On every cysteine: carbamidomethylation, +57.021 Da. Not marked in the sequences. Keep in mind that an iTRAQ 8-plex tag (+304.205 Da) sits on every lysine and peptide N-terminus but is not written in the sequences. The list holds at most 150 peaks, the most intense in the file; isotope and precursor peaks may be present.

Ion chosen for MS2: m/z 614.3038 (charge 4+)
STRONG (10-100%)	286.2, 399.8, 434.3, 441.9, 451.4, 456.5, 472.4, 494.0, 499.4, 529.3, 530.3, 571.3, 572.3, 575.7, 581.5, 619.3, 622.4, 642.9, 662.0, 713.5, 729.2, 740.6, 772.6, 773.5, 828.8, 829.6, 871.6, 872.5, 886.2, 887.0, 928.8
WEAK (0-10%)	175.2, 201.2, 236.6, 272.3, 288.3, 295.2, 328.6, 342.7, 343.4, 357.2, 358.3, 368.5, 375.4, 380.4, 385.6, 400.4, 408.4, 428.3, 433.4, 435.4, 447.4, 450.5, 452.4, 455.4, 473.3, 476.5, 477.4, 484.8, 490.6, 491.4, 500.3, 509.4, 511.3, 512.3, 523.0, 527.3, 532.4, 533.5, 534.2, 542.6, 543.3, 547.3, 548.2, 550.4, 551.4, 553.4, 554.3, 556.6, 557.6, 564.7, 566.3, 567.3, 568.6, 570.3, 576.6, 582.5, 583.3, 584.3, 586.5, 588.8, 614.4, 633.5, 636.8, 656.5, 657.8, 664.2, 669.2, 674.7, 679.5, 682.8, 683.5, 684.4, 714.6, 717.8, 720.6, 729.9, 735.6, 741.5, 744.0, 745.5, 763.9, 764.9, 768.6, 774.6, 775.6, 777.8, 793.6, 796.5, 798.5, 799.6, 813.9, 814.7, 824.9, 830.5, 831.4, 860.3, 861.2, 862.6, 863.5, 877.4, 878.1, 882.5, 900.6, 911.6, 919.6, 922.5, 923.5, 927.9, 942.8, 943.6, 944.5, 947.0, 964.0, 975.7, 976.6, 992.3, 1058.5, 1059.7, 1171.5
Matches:
* EHINLGCDVDFDIAGPSIR with a sodium ion in place of a proton (+21.982 Da) (unlocalised), good, 90%
Protein match: Non-selective voltage-gated ion channel VDAC1 (Vdac1, Q9Z2L0)
Annotated peaks: 175.2 y1, 286.2 b2²⁺, 288.3 y2, 342.7 b3²⁺, 375.4 y3, 399.8 b4²⁺, 434.3 b1, 435.4 b1+i, 456.5 b5²⁺, 472.4 y4, 473.3 y4+i, 511.3 y5-H2O, 529.3 y5, 530.3 y5+i, 543.3 a2, 553.4 b2-H2O, 571.3 b2, 572.3 b2+i, 633.5 b8²⁺, 656.5 a3, 684.4 b3, 713.5 y7, 714.6 y7+i, 740.6 b10²⁺, 744.0 y13²⁺, 772.6 y14²⁺, 798.5 b4, 828.8 y15²⁺, 871.6 b12²⁺, 886.2 y16²⁺, 911.6 b5, 942.8 y17²⁺

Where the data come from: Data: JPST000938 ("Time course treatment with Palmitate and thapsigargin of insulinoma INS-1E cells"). Origin (species): Rattus rattus. The sample: material: INS-1E insulinoma cells; strain: INS-1E. The digesting enzyme was trypsin. Tandem mass spectra were obtained on LTQ Orbitrap Velos by means of CID fragmentation. Fragment masses are of low resolution, good to about 0.5 m/z.